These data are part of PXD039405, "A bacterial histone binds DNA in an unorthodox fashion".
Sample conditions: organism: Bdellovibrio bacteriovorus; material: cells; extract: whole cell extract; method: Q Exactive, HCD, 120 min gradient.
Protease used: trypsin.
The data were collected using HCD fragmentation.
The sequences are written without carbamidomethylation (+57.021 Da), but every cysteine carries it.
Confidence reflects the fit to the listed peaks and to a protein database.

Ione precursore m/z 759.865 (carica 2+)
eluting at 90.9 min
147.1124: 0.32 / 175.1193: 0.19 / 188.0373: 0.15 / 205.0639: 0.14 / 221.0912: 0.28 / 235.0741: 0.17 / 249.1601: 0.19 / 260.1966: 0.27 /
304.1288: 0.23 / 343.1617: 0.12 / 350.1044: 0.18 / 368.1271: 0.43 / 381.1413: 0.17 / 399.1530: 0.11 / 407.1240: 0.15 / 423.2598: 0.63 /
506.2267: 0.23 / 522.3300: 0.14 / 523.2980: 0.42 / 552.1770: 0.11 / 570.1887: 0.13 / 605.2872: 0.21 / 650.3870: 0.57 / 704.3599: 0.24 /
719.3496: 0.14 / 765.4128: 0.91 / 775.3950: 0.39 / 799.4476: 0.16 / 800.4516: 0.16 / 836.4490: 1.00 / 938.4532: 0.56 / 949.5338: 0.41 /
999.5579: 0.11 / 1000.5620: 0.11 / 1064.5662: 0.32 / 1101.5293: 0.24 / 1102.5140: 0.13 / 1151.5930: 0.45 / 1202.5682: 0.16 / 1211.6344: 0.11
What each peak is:
147.1124	y1 +K
260.1966	y2 +I
423.2598	y3 +Y
522.3300	y4 +V
650.3870	y6 +GA
765.4128	y7 +N[Deamidated]
836.4490	y8 +A
949.5338	y9 +L
1064.5662	y10 +D
1151.5930	y11 +S
221.0912	b2 +YG
368.1271	b3 +M[Oxidation]
570.1887	b5 +SD
304.1288	b3-CH4SO
552.1770	b5-H2O
205.0639	internal-GM[Oxidation]
235.0741	internal-M[Oxidation]S
343.1617	internal-N[Deamidated]GAV
407.1240	internal-GM[Oxidation]SD
Suggested sequence: YGM[Oxidation]SDLAN[Deamidated]GAVYIK (prob. 0.99)
Modified residues: oxidation on M3 and deamidation on N8
Formula: C67H103N15O23S
Calculated monoisotopic mass: 1517.7072 Da
Matched intensity: 61%
Cleavages seen: 11 of 13
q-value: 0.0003
Observed mass: 1517.715 Da
Order taken from the database: Y1-G2, G9-A10